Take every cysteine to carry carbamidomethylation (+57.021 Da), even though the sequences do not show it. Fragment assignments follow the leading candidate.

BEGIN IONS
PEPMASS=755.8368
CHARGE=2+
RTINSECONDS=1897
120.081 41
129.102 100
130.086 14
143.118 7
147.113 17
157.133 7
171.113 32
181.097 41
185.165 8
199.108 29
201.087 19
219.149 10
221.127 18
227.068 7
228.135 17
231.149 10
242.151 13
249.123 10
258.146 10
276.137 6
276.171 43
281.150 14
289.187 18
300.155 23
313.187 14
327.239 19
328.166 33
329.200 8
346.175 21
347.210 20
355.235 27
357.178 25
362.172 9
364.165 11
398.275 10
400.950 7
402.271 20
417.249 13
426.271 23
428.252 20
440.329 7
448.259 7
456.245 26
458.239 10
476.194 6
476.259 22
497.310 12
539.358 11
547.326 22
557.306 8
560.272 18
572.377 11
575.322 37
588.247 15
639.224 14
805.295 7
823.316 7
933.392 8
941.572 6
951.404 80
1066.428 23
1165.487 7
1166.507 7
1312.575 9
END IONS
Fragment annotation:
- 147.113: y1
- 364.165: y3
- 639.224: y5
- 951.404: y8
- 1066.428: y9
- 1165.487: y10
- 1312.575: y11
- 199.108: b2
- 346.175: b3
- 560.272: b5
- 129.102: y1-H2O
- 130.086: y1-NH3
- 933.392: y8-H2O
- 181.097: b2-H2O
- 328.166: b3-H2O
- 171.113: a2
- 313.187: internal PSK
- 362.172: internal FVD
- 588.247: internal PSKCD
- 120.081: immonium F
Best candidate: PTFVDPSKCDGCK
Est. probability: 99%
Other contenders: none in contention
PTMs: only the fixed ones
Elemental formula: C63H99N17O22S2
Explained intensity: 46%
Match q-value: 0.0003
Precursor neutral mass: 1509.659 Da

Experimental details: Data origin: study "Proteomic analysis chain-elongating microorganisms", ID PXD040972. Sample conditions: organism: Clostridium kluyveri-dominated enrichment culture; material: cell pellet; medium: mineral medium. Proteins were cut into peptides with trypsin. The measurements used Q Exactive as the mass spectrometer and HCD for fragmentation.